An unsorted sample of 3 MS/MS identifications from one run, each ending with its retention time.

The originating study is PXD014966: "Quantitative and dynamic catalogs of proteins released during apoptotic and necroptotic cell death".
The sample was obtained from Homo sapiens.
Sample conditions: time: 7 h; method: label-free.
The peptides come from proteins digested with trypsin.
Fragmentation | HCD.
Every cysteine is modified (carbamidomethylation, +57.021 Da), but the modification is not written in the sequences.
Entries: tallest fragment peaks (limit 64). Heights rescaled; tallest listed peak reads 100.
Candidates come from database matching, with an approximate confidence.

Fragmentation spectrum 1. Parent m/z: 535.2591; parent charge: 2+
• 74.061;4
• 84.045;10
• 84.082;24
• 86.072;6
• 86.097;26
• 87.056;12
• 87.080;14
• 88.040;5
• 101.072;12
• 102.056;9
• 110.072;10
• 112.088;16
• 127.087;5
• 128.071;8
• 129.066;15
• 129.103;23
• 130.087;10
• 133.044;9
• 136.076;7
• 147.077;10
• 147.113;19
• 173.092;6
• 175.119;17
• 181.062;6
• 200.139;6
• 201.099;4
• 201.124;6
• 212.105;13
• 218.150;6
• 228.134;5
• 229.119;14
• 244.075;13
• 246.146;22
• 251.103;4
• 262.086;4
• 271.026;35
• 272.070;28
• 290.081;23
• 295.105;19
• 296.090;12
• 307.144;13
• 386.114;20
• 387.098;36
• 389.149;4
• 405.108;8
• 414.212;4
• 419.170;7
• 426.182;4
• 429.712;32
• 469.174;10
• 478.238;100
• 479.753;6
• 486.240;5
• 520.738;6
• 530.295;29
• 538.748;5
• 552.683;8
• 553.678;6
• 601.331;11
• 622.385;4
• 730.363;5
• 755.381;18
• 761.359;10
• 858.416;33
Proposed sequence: GGPPCAPGGTAK [99%]
What each peak is: 478.24 y10++ | 858.42 y9 | 429.71 y9++ | 530.30 y6 | 84.08 Imm-K-NH3 | 129.10 y1-H2O | 147.11 y1 | 212.11 b3 | 87.06 a2 | 601.33 y7 | 130.09 y1-NH3 | 761.36 y8 | 133.04 Imm-C(cam) | 218.15 y2 | 200.14 y2-H2O | 201.12 y2-NH3 | 426.18 int(PPCA) | 74.06 Imm-T
Eluted at 17.5 min

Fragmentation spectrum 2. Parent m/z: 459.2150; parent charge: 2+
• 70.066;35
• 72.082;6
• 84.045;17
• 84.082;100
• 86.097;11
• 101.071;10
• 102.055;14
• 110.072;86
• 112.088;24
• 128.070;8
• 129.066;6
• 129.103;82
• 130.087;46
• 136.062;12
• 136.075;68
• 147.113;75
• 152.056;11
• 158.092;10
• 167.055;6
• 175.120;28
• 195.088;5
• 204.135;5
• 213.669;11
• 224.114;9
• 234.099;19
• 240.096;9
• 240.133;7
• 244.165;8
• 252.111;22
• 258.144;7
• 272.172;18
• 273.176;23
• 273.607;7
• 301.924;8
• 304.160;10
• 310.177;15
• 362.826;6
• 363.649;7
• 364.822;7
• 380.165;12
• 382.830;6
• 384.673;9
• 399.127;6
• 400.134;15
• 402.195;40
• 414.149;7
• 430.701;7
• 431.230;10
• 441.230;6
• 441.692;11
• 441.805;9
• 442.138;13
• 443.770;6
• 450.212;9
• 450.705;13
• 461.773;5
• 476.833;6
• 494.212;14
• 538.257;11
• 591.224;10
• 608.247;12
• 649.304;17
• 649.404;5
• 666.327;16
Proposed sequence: GGHQNNYK [99%]
What each peak is: 84.08 Imm-K-NH3 | 110.07 Imm-H | 129.10 y1-H2O | 147.11 y1 | 136.08 Imm-Y | 130.09 y1-NH3 | 402.20 y6++ | 252.11 b3 | 234.10 b3-H2O | 84.05 Imm-Q-NH3 | 649.30 y5-NH3 | 666.33 y5 | 310.18 y2 | 494.21 b5 | 450.71 precursor-NH3++ | 380.17 b4 | 608.25 b6 | 538.26 y4 | 591.22 b6-NH3 | 101.07 Imm-Q | 450.21 precursor-H2O++ | 224.11 a3 | 430.70 y7++ | 195.09 int(GH)
Eluted at 2.6 min

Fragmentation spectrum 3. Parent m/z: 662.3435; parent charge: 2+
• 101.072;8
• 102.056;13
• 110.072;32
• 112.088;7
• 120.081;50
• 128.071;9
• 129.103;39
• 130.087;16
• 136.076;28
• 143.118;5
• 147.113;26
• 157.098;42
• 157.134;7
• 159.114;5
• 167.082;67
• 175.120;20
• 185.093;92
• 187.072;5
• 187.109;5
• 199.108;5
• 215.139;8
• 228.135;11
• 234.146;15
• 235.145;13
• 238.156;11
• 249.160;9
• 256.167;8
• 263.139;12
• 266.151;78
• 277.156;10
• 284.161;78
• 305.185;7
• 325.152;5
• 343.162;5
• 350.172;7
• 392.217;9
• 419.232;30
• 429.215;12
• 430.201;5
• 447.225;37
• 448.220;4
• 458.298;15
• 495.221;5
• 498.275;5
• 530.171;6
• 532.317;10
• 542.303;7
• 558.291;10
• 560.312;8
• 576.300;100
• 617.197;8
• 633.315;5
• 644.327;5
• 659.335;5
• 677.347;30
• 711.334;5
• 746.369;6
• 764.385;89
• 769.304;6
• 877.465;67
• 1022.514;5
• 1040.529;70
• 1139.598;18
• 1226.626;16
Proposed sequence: PSVYLSTPSSASK [99%]
What each peak is: 576.30 y6 | 185.09 b2 | 764.39 y8 | 266.15 b3-H2O | 284.16 b3 | 1040.53 y10 | 167.08 b2-H2O | 877.47 y9 | 157.10 a2 | 129.10 y1-H2O | 447.23 b4 | 677.35 y7 | 419.23 a4 | 136.08 Imm-Y | 147.11 y1 | 1139.60 y11 | 130.09 y1-NH3 | 1226.63 y12 | 234.15 y2 | 235.15 int(VY-CO) | 429.22 b4-H2O | 263.14 int(VY) | 532.32 a5 | 558.29 y6-H2O | 277.16 int(YL) | 392.22 y4 | 249.16 int(YL-CO) | 256.17 a3 | 560.31 b5 | 305.19 y3 | 542.30 b5-H2O | 350.17 int(SVY) | 746.37 y8-H2O | 1022.51 y10-H2O | 159.11 int(SV-CO) | 199.11 int(TP) | 187.11 int(SV) | 343.16 int(PSSA) | 659.34 y7-H2O
Eluted at 43.5 min